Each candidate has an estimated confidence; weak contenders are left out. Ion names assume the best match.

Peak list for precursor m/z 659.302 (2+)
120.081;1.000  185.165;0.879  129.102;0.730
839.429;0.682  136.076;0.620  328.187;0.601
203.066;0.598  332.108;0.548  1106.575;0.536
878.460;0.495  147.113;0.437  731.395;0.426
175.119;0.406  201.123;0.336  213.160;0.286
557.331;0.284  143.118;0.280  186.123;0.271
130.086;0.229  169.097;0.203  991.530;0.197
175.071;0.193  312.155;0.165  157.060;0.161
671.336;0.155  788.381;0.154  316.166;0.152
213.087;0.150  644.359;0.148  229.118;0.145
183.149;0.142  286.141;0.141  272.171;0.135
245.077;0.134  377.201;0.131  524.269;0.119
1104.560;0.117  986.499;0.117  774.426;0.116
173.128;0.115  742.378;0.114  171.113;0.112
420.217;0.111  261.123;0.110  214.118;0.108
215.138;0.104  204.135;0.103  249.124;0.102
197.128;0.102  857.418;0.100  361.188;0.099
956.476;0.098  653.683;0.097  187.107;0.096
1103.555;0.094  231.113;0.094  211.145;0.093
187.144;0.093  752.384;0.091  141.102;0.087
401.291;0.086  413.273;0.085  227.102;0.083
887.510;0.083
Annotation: 120.081 is F immonium, 129.102 is y1-H2O, 130.086 is y1-NH3, 147.113 is y1, 175.071 is a2, 203.066 is b2, 316.166 is internal-FPA, 332.108 is b3, 377.201 is y3, 420.217 is y7^2, 524.269 is y4, 671.336 is y5, 742.378 is y6, 839.429 is y7, 986.499 is y8
Candidate sequences:
  SDEFPAFFTEK: almost certain
Calculated mass: 1316.5925 Da | Share of listed intensity explained: 35% | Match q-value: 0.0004 | Measured neutral mass: 1316.589 Da
Probably co-isolated: VIDLFSSPDVVK (2+), giving 213.160 is b2, 328.187 is b3, 557.331 is y5, 644.359 is y6, 731.395 is y7, 878.460 is y8, 1106.575 is y10

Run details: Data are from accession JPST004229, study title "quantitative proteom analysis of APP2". The sample was obtained from Arabidopsis thaliana. The peptides come from proteins digested with trypsin. The fragmentation method was HCD, and the measurements were made on Orbitrap Exploris 480.